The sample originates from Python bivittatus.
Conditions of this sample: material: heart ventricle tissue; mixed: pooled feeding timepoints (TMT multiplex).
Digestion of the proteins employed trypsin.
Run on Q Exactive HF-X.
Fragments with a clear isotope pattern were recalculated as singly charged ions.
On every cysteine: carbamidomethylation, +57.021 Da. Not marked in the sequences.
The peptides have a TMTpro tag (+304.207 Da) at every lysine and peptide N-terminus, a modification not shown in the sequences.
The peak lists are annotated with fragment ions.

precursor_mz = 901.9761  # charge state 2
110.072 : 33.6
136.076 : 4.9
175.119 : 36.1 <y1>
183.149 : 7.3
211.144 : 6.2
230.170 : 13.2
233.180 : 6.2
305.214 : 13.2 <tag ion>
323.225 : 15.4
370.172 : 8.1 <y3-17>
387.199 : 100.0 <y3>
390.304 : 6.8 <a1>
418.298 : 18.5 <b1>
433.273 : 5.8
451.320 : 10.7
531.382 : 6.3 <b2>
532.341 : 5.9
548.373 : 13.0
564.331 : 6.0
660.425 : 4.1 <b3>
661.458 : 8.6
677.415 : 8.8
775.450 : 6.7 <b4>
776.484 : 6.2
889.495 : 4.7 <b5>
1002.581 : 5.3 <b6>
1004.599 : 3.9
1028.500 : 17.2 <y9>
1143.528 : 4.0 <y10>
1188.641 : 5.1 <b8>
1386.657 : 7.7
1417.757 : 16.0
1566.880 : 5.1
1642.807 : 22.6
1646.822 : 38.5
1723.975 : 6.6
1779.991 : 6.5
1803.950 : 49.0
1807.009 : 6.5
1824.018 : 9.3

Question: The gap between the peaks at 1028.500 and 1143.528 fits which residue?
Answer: The residue mass of aspartate (D) is 115.027, which matches the gap of 115.028.

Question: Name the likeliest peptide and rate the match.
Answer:
1. LLEDNIGELDPDR	99%